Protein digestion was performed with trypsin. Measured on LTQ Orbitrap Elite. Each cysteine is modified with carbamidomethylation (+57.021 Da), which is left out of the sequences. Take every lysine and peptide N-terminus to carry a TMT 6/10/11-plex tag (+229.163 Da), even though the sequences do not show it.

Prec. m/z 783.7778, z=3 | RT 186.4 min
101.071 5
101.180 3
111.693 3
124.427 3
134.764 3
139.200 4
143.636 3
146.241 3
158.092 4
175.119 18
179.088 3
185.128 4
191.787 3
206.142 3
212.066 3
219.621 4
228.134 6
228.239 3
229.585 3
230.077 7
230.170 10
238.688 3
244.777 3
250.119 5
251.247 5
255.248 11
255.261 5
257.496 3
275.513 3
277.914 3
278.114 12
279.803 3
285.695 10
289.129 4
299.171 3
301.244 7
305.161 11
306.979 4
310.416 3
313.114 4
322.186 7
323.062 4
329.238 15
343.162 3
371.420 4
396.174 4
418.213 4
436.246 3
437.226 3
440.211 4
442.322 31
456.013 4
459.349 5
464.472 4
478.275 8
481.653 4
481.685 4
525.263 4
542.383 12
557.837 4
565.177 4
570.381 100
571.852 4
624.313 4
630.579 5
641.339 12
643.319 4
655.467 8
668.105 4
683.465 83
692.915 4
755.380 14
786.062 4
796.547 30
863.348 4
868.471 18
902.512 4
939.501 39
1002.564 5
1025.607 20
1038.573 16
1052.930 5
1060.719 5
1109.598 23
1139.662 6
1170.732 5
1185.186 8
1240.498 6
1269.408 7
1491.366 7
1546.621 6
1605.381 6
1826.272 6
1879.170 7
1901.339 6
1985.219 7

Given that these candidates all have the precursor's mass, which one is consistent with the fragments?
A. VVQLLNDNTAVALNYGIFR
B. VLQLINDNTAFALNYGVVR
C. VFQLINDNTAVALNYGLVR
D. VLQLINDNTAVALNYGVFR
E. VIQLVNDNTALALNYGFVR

D fits best. The b and y ions that match come to 3 for A, 10 for B, 2 for C, 16 for D and 10 for E.

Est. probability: 99%
Peak annotations:
m/z 175.119: y1
m/z 322.186: y2
m/z 478.275: y4
m/z 641.339: y5
m/z 755.380: y6
m/z 868.471: y7
m/z 939.501: y8
m/z 1038.573: y9
m/z 1109.598: y10
m/z 329.238: b1
m/z 442.322: b2
m/z 570.381: b3
m/z 683.465: b4
m/z 796.547: b5
m/z 1025.607: b7
m/z 1139.662: b8
m/z 158.092: y1-NH3
m/z 305.161: y2-NH3
m/z 624.313: y5-NH3
m/z 301.244: a1
m/z 542.383: a3
m/z 655.467: a4
m/z 185.128: int AL
m/z 228.134: int IN
m/z 230.077: int ND
m/z 250.119: int NY-CO
m/z 278.114: int NY
m/z 299.171: int ALN
m/z 343.162: int IND
m/z 101.071: Q immonium
m/z 230.170: tag ion